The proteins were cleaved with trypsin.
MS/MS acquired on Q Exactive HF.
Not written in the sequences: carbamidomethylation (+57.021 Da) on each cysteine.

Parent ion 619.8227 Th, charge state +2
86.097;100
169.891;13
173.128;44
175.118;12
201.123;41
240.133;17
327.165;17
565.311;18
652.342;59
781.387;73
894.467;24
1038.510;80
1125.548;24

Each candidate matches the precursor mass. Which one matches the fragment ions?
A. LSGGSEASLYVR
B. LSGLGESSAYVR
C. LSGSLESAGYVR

C fits best. b and y ions matched: 4 for A, 4 for B and 8 for C.

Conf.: 0.99
What each peak is:
175.118,y1
565.311,y5
652.342,y6
781.387,y7
894.467,y8
1038.510,y10
1125.548,y11
201.123,b2
240.133,b3-H2O
327.165,b4-H2O
173.128,a2
86.097,imm(L/I)